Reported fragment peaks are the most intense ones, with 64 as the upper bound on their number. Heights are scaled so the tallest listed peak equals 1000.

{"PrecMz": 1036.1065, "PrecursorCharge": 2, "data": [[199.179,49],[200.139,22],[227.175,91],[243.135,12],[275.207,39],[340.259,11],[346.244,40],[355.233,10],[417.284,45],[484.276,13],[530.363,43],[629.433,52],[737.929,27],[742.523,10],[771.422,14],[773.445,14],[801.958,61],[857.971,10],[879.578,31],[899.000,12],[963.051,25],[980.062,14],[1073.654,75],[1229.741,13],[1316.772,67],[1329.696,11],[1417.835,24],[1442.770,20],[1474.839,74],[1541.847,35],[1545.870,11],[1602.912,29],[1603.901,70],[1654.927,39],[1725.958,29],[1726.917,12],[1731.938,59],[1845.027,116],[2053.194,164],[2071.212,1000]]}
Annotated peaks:
m/z 2071.212: precursor
m/z 1845.027: y19
m/z 227.175: b2
m/z 1073.654: y10
m/z 1474.839: y15
m/z 1316.772: y13
m/z 801.958: y17^2
m/z 1731.938: y18
m/z 629.433: y6
m/z 199.179: a2
m/z 417.284: y4
m/z 530.363: y5
m/z 346.244: y3
m/z 275.207: y2
m/z 1654.927: b17
m/z 1541.847: b16
m/z 879.578: y8
m/z 1602.912: y17
m/z 1725.958: b18
m/z 737.929: y15^2
m/z 963.051: b20^2
m/z 1417.835: y14
m/z 200.139: int AK
m/z 1442.770: b15
m/z 773.445: y16^2
m/z 771.422: b16^2
m/z 1229.741: y12
m/z 899.000: b19^2
m/z 243.135: int LE
m/z 340.259: b3
m/z 1329.696: b14
m/z 1545.870: y16
m/z 742.523: y7
m/z 857.971: y18-17^2
m/z 355.233: int VLAA
ID: ILLEGAGTSGVGHHIVLAAKK 0.99
Formula: C93H159N27O26 | Calculated monoisotopic mass: 2070.1950 Da | Cleavages seen: 17 of 20 | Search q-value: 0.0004 | Source protein: UspA domain-containing protein (NEMVEDRAFT_v1g242153, A7S1A8) | Neutral mass: 2070.198 Da | Stretches of unproven order: G10-V11, G12-H13

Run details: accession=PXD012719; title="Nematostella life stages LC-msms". The sample analysed here came from Nematostella vectensis. Digestion protease: trypsin. Which instrument? Q Exactive. Note that fragments of known charge are reported as if singly charged.